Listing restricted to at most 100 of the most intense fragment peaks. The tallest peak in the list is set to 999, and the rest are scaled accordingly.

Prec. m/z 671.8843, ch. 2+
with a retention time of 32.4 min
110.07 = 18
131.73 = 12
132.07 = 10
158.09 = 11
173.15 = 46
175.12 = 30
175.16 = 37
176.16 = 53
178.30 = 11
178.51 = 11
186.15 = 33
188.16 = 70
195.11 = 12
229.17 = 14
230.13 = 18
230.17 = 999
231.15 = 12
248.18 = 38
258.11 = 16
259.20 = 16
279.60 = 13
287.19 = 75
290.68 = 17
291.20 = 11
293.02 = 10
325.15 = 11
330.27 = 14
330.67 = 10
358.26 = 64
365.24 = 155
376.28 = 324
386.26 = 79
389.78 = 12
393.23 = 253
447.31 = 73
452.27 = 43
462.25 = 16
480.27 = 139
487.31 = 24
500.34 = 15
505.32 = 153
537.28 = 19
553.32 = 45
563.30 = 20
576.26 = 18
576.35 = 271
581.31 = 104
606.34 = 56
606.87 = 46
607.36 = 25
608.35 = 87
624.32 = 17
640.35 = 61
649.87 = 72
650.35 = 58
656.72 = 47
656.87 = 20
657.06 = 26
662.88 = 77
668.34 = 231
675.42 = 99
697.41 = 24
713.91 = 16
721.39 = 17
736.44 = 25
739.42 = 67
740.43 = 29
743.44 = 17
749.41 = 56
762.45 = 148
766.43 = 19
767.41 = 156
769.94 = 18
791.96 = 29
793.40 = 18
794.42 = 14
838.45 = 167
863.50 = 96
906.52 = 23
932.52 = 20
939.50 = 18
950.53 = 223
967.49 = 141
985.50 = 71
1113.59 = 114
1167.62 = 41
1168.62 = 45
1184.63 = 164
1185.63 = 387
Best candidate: (tmt)-YSTSVAEK(tmt) (confidence 99%)
Modifications: a TMT 6/10/11-plex tag on the N-terminus and a TMT 6/10/11-plex tag on K8
Formula: C54[13C]8H101N11[15N]2O19
Theoretical neutral mass: 1341.7546 Da
Precursor error: -0.4 ppm
Explained intensity: 64%
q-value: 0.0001
Observed mass: 1341.754 Da
Peak labels: y1 at 376.28; y2 at 505.32; y3 at 576.35; y4 at 675.42; y5 at 762.45; y6 at 863.50; y7 at 950.53; b1 at 393.23; b2 at 480.27; b3 at 581.31; b4 at 668.34; b5 at 767.41; b6 at 838.45; b7 at 967.49; y1-H2O at 358.26; y2-H2O at 487.31; y7-H2O at 932.52; b2-H2O at 462.25; b3-H2O at 563.30; b5-H2O at 749.41; a1 at 365.24; a2 at 452.27; a3 at 553.32; a4 at 640.35; a5 at 739.42; a7 at 939.50; precursor-H2O^2 at 662.88; tag ion at 230.17

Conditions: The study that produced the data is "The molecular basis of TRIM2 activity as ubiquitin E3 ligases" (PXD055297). Species listed for the study: Homo sapiens and Mus musculus. Protein digestion was performed with trypsin. The method of fragmentation was HCD.